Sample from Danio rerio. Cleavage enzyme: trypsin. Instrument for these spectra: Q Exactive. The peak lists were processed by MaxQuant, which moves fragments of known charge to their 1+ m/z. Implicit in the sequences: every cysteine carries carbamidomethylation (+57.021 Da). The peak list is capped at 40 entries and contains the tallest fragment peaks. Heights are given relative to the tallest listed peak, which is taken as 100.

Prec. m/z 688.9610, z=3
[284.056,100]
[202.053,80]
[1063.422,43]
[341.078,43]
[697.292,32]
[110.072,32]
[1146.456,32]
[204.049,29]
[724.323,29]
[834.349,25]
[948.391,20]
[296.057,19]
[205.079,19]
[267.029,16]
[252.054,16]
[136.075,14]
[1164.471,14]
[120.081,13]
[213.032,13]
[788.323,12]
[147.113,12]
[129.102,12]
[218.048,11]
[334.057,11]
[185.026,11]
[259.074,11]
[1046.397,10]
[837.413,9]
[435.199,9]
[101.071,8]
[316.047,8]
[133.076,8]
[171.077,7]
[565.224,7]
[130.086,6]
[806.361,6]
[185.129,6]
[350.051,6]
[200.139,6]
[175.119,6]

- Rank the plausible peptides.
  * RYDFDHNDTISSYEM[Oxidation]R [99%]

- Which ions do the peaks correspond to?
  110.072 = imm H, 120.081 = imm F, 136.075 = imm Y, 175.119 = y_1+, 435.199 = b_3+, 697.292 = b_5+, 724.323 = y_6-CH4SO+, 788.323 = y_6+, 806.361 = a_6+, 834.349 = b_6+, 837.413 = y_7-CH4SO+, 948.391 = b_7+, 1046.397 = b_8-NH3+, 1063.422 = b_8+, 1146.456 = b_9-H2O+, 1164.471 = b_9+

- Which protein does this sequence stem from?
  Calpain-3 (capn3a, A0A8M6Z1H5), residues 637 to 652.

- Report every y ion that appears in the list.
  y1 and y6.

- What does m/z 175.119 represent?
  m/z 175.119: y_1+, the last residue (R), charge 1+.